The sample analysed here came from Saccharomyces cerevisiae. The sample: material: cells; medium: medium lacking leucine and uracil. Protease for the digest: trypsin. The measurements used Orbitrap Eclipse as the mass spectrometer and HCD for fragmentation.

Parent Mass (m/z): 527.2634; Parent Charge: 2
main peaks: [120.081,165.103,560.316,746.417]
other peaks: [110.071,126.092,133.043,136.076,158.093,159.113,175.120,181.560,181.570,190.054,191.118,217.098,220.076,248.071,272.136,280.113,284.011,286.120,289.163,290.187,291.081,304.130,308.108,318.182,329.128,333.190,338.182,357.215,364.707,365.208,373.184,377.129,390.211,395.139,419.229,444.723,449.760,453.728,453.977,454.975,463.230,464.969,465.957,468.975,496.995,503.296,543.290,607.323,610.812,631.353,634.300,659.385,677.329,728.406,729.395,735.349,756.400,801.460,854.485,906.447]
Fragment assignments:
m/z 175.120: y1 +R
m/z 289.163: y2 +N
m/z 390.211: y3 +T
m/z 560.316: y4 +K[Acetyl]
m/z 659.385: y5 +V
m/z 746.417: y6 +S
m/z 906.447: y7 +C[Carbamidomethyl]
m/z 453.728: y7^2
m/z 308.108: b2 +FC[Carbamidomethyl]
m/z 395.139: b3 +S
m/z 158.093: y1-NH3
m/z 272.136: y2-NH3
m/z 373.184: y3-NH3
m/z 543.290: y4-NH3
m/z 728.406: y6-H2O
m/z 729.395: y6-NH3
m/z 364.707: y6-H2O^2
m/z 444.723: y7-H2O^2
m/z 377.129: b3-H2O
m/z 280.113: a2
m/z 220.076: int. C[Carbamidomethyl]S-CO
m/z 248.071: int. C[Carbamidomethyl]S
m/z 357.215: int. SVK[Acetyl]
m/z 120.081: immonium F
m/z 126.092: immonium K(ac)-NH3
m/z 133.043: immonium C(cam)
Proposed peptides:
1) FC[Carbamidomethyl]SVK[Acetyl]TNR | 0.99
Formula: C44H72N14O14S | Calculated mass: 1052.5073 Da | Source protein: Lipoyl synthase, mitochondrial (LIP5, P32875) | Protein positions: 187-194 | Species: Saccharomyces cerevisiae